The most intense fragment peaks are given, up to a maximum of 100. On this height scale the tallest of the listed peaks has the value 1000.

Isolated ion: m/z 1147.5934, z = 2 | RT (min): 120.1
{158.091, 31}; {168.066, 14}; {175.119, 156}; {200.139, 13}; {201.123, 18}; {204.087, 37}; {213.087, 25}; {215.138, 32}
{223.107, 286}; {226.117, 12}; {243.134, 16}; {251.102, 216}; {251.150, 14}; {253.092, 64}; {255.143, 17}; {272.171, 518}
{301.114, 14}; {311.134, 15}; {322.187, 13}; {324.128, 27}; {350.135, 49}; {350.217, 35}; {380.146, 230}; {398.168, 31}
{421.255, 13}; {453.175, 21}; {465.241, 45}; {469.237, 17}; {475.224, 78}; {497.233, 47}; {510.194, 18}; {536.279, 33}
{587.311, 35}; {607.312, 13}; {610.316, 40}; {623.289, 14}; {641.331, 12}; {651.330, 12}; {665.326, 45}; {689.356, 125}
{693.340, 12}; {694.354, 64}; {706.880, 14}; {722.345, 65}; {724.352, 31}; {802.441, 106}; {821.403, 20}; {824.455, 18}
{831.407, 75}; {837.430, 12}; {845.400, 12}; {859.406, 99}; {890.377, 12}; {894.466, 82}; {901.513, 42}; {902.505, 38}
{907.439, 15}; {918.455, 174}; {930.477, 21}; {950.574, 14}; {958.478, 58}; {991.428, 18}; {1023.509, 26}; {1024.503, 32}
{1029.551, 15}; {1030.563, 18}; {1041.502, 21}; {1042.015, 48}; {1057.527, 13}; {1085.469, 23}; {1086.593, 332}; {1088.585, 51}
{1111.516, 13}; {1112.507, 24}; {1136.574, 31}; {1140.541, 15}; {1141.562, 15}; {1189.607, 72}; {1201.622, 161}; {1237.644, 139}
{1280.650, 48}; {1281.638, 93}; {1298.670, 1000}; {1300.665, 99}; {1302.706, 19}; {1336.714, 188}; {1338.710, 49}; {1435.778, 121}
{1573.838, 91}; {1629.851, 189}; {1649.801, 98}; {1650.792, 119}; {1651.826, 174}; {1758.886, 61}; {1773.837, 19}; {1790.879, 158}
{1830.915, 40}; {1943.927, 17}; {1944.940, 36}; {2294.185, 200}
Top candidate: VLHDAEGHVVTLETVSGEVFR - very strong
Mods: none
Formula: C101H160N28O33
Cleavages seen: 17 of 20
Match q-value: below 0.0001
Protein match: Small nuclear ribonucleoprotein Sm D3 (Q4JHT3)
Residues: 9-29
Species: Schistosoma mansoni
Precursor neutral mass: 2293.172 Da
Residues whose order the peaks leave open: V1-L2, T14-V15, G17-E18
Fragment annotation: 158.09 [y1-NH3], 175.12 [y1], 322.19 [y2], 324.13 [internal HDA], 350.22 [b3], 421.26 [y3], 453.18 [internal HDAE], 465.24 [b4], 536.28 [b5], 607.31 [y5], 610.32 [y11-H2O++], 665.33 [b6], 694.35 [y6], 722.35 [b7], 831.41 [a8], 859.41 [b8], 894.47 [y8], 930.48 [a9], 958.48 [b9], 1023.51 [y9], 1029.55 [a10], 1030.56 [a10 iso1], 1041.50 [y19++], 1057.53 [b10], 1136.57 [y10], 1237.64 [y11], 1336.71 [y12], 1435.78 [y13], 1629.85 [y15], 1758.89 [y16], 1944.94 [y18], 2294.19 [prec]

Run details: This sample is of Schistosoma mansoni origin. Conditions of this sample: material: male posterior third (back end); time: adult, 45 days after mouse infection; sex: male. The protease here was trypsin.